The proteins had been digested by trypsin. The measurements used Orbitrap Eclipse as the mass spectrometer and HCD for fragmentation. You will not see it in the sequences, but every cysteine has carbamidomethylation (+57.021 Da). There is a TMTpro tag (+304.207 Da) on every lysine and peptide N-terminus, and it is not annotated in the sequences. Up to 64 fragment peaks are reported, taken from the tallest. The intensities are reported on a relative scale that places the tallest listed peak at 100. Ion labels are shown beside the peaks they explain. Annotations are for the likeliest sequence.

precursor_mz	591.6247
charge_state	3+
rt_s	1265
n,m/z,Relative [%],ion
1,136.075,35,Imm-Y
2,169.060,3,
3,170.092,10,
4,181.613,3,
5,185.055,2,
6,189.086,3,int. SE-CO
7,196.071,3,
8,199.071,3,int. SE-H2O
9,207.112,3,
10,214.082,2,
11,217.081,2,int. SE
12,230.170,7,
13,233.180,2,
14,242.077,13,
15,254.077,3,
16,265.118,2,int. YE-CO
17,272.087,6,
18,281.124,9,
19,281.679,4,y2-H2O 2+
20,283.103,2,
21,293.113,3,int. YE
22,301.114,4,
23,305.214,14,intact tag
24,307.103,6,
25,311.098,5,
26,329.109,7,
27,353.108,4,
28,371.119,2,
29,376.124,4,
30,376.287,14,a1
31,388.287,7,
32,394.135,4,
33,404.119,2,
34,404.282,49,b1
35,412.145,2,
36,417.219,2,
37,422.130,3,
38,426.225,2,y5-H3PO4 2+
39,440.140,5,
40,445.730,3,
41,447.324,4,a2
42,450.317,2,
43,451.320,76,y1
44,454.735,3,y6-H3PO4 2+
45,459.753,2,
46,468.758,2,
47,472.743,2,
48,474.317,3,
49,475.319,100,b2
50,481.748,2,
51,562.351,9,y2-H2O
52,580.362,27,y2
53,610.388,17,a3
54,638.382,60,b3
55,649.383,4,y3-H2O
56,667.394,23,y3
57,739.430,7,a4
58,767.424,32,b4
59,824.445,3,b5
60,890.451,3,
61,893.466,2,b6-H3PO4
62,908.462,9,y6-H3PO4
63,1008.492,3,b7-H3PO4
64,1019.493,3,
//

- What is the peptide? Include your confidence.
  * VAYEGS[Phospho]DSEK (confidence 0.98)

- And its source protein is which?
  Endonuclease III-like protein 1 (NTHL1, P78549), residues 58 to 67.

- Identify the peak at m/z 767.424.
  Ion: b4. m/z: 767.424. Corresponds to the first 4 residues (VAYE), charge 1+.

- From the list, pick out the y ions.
  y1, y2 and y3.

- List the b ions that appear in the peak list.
  b1, b2, b3, b4 and b5.